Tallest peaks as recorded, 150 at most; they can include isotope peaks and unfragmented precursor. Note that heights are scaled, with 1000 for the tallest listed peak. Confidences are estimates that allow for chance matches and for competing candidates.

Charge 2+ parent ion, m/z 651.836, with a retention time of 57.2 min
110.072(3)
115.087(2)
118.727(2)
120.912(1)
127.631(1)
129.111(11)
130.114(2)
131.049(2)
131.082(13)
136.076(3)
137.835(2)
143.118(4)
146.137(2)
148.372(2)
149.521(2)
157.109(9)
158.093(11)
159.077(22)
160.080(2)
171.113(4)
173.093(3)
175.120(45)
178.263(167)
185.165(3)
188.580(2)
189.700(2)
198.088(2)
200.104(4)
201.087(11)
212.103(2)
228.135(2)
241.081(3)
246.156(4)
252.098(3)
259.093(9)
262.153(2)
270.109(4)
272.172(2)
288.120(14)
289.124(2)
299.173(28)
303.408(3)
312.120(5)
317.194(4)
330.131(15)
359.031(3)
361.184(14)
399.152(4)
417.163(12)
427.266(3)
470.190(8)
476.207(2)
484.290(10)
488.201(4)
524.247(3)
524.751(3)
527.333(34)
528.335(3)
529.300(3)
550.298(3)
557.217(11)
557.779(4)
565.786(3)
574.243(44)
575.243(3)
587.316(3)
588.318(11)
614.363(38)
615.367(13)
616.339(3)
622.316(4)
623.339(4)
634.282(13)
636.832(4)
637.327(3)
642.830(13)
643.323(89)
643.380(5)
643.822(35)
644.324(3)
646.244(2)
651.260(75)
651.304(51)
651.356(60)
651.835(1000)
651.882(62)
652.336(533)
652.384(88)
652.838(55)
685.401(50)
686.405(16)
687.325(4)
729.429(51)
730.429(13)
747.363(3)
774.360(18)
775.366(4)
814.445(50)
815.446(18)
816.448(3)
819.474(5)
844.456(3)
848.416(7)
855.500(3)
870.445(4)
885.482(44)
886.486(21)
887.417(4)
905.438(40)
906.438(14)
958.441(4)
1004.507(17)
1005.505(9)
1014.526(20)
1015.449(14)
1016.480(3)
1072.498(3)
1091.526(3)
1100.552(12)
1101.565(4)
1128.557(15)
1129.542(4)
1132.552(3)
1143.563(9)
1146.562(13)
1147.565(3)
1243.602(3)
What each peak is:
175.120 y1 +R
616.339 y6
729.429 y7 +L
844.456 y8 +D
1146.562 y11 +GNM
574.243 b5
687.325 b6 +L
774.360 b7 +S
958.441 b9 +PS
1128.557 b11 +GI
157.109 y1-H2O
158.093 y1-NH3
1072.498 y10-NH3
1129.542 y11-NH3
557.217 b5-NH3
1100.552 a11
642.830 p-H2O++
643.323 p-NH3++
651.835 p++
575.243 b5 M+1
643.822 p-NH3++ M+1
644.324 p-NH3++ M+2
652.336 p++ M+1
652.838 p++ M+2
730.429 y7 M+1
775.366 b7 M+1
1147.565 y11 M+1
Match: RGNMDLSPSGIR
Match probability: 0.99
Modifications: none
Calculated monoisotopic mass: 1301.6510 Da
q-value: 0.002
Protein's organism: Rhizobium etli
Neutral mass: 1301.657 Da
Specificity: one end was not made by the enzyme
Order not shown by the fragments: G2-M4, P8-S9, G10-I11

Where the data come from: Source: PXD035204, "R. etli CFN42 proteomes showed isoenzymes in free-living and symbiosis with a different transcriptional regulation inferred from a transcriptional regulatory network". The sample was obtained from Rhizobium etli CFN 42. Conditions of this sample: strain: CFN42; material: bacteroids from root nodules; setting: symbiosis with Phaseolus vulgaris; time: 18 days post-inoculation. enzyme=trypsin. MS/MS on LTQ, fragmentation by HCD.